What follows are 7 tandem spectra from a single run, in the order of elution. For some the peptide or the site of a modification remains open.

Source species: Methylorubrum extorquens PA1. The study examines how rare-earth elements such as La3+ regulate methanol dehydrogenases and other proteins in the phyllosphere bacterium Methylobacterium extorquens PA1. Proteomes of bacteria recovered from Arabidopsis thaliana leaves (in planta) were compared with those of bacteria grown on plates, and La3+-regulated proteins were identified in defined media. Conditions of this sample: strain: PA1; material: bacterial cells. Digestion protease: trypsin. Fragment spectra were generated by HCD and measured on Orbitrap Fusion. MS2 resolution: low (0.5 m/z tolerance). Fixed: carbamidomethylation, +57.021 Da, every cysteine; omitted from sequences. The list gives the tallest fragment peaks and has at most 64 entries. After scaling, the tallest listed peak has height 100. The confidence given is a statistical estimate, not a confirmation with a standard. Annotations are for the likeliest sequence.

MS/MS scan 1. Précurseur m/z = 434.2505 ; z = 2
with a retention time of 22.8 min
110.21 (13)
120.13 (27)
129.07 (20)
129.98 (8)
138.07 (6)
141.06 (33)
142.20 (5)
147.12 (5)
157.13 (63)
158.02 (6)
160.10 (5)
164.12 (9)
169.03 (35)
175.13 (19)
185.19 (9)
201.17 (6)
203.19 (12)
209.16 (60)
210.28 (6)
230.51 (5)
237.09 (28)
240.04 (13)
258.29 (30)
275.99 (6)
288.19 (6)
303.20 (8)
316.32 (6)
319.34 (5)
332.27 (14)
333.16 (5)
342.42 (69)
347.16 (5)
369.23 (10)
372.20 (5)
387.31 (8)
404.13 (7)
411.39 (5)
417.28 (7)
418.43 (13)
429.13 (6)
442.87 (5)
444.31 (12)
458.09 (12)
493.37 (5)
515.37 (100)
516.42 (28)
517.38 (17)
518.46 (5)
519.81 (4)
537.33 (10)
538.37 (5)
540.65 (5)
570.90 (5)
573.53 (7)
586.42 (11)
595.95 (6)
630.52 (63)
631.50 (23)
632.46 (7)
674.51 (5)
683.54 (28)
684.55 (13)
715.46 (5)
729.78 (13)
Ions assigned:
ion	m/z
y1+ +K	147.12
y4+ +AAE	418.43
y5+ +P	515.37
y6+ +A	586.42
y7+ +P	683.54
y7++	342.42
b2+ +AI	185.19
a2+	157.13
y2-H2O+ or y5++	258.29
y5+ M+1	516.42
y7+ M+1	684.55
ID: AIPAPAAEK [95%]
Mods: none
Elemental formula: C39H66N10O12
Precursor mass error: +0.3 ppm
Measured neutral mass: 866.486 Da

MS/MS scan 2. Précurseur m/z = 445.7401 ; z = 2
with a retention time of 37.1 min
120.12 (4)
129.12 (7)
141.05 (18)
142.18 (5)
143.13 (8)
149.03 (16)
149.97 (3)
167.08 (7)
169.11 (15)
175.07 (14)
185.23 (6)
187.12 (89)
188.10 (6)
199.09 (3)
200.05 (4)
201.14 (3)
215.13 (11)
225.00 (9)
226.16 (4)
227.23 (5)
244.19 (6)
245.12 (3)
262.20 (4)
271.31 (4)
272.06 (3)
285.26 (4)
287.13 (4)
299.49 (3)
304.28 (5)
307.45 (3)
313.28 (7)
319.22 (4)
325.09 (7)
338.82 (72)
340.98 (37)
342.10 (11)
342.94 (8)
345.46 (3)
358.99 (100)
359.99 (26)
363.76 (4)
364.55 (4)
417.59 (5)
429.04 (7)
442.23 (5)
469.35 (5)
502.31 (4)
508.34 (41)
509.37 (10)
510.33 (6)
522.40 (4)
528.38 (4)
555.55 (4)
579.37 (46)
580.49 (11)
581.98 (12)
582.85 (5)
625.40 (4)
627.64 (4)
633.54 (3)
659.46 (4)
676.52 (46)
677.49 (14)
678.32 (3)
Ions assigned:
ion	m/z
y1+ +R	175.07
y2+ +E	304.28
y4+ +GF	508.34
y5+ +A	579.37
y6+ +P	676.52
y6++	338.82
b2+ +TI	215.13
a2+	187.12
immonium F	120.12
y4+ M+1	509.37
y5+ M+1	580.49
y6+ M+1	677.49
ID: TIPAGFER [80%]
Measured neutral mass: 889.466 Da

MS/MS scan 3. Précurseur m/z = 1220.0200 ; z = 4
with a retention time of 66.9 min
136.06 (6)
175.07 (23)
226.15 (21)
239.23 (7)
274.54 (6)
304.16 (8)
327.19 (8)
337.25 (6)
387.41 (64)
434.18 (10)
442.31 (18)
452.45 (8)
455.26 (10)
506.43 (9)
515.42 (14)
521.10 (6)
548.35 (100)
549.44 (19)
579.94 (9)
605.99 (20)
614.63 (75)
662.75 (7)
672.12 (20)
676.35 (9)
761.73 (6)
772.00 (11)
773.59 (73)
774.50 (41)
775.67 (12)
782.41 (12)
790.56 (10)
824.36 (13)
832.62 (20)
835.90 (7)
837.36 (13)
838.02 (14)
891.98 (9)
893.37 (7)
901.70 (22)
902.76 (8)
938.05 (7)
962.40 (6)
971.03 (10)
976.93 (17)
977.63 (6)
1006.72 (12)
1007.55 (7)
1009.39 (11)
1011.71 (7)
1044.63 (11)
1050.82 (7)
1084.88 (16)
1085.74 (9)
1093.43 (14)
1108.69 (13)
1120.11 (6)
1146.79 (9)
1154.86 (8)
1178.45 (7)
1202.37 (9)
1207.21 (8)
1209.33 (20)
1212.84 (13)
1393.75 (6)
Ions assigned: no ion series assigned
ID: no peptide assigned
Measured neutral mass: 4876.051 Da

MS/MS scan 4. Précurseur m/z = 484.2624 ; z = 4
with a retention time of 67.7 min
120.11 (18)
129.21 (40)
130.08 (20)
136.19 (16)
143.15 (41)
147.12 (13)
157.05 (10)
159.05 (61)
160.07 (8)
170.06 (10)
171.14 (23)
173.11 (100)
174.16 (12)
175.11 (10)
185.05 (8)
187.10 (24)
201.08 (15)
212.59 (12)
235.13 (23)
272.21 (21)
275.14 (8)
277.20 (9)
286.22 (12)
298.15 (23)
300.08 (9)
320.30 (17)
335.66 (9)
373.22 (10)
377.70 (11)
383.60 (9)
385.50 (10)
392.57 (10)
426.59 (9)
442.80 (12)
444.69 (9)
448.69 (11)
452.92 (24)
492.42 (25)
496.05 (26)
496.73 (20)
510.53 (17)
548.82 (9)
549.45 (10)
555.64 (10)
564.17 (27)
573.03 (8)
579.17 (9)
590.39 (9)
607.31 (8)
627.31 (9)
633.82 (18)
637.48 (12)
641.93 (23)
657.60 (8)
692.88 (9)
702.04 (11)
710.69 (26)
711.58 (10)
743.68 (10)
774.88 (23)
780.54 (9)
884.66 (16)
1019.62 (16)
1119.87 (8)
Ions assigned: no ion series assigned
ID: no reliable match
Measured neutral mass: 1933.020 Da

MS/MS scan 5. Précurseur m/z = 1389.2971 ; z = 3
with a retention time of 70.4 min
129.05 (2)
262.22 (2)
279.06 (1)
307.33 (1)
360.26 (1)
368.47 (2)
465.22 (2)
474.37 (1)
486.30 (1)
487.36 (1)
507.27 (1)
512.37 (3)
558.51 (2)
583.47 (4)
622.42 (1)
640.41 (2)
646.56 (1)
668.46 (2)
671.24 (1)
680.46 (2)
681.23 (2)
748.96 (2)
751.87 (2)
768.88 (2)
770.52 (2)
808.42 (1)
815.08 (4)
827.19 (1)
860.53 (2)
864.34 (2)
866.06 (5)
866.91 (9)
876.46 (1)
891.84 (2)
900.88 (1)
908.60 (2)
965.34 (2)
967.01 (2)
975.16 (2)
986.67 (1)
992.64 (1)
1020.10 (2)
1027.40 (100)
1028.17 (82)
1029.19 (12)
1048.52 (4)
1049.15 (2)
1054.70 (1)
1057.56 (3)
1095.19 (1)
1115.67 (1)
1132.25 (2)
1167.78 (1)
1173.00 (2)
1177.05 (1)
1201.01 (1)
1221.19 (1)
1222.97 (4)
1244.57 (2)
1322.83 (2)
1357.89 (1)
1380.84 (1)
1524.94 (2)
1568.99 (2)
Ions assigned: no ion series assigned
ID: no reliable match
Measured neutral mass: 4164.869 Da

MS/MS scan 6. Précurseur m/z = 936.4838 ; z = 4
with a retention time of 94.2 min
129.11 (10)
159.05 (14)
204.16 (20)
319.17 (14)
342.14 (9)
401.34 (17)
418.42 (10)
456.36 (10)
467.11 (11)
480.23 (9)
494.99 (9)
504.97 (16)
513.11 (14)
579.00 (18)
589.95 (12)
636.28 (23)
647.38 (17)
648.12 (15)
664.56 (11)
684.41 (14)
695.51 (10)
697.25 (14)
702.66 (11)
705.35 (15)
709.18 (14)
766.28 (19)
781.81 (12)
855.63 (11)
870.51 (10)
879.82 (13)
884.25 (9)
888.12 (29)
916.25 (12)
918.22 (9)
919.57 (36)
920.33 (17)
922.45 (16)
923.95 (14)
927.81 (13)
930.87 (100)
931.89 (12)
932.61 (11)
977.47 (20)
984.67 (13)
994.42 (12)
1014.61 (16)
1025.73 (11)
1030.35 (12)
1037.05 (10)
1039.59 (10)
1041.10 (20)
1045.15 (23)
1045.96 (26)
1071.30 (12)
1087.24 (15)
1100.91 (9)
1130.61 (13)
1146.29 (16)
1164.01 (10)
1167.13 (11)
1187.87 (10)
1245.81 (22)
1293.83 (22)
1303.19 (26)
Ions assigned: no ion series assigned
ID: no reliable match
Measured neutral mass: 3741.906 Da

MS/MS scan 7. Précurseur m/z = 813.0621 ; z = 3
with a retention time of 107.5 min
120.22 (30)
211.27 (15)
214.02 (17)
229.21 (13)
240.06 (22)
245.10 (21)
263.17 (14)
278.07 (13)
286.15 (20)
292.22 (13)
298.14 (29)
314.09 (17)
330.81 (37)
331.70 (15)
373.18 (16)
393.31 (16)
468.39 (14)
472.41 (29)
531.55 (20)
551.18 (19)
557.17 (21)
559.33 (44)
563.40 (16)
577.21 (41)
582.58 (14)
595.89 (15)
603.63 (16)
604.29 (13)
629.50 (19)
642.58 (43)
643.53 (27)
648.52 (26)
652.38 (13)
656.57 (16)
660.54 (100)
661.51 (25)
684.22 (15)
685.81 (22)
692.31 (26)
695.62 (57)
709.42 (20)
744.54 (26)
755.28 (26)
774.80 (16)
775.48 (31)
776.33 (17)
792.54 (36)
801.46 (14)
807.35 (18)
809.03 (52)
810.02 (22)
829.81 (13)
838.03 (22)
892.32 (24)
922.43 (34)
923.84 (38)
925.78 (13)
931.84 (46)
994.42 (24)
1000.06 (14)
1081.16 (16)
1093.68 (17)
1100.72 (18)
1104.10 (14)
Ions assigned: no ion series assigned
ID: unidentified
Measured neutral mass: 2436.164 Da